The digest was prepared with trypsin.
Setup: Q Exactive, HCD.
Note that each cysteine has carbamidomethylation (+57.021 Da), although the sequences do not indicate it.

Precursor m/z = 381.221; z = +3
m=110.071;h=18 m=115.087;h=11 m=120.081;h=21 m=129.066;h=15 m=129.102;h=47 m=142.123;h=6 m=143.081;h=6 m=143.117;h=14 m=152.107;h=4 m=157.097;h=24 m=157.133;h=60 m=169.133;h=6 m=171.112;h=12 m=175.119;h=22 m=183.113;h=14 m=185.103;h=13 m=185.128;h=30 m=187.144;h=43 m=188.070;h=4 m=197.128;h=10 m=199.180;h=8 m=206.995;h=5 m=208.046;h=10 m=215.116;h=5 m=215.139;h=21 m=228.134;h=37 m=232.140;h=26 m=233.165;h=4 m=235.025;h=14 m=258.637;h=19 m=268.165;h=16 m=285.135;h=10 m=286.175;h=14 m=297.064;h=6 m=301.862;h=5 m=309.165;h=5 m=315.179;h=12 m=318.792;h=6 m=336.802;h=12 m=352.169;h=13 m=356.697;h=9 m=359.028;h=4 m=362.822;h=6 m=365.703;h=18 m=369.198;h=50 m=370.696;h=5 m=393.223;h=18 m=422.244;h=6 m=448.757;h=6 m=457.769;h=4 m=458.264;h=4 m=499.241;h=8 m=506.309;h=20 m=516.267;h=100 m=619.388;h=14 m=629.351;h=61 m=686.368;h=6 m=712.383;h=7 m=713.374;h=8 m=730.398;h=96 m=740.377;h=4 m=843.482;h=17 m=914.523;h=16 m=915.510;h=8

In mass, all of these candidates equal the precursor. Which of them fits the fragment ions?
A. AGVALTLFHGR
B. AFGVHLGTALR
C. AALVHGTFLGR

The answer is A.

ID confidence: very high, 99%
Peaks accounted for:
- imm(H), 110.071
- imm(F), 120.081
- b2, 129.066
- int(GV-CO), 129.102
- int(VA-CO), 143.117
- int(GV), 157.097
- int(AL-CO), 157.133
- int(VA), 171.112
- y1, 175.119
- y3++, 185.103
- int(AL), 185.128
- int(LT-CO), 187.144
- int(LT-H2O), 197.128
- y2-NH3, 215.116
- int(LT), 215.139
- b3, 228.134
- y2, 232.140
- y4++, 258.637
- int(ALT-H2O), 268.165
- int(FH), 285.135
- int(ALT), 286.175
- y5++, 315.179
- y3-NH3, 352.169
- y6-H2O++, 356.697
- y6++, 365.703
- y3, 369.198
- y7++, 422.244
- y8-H2O++, 448.757
- y4-NH3, 499.241
- y4, 516.267
- y5, 629.351
- y6-H2O, 712.383
- y6-NH3, 713.374
- y6, 730.398
- y7, 843.482
- y8, 914.523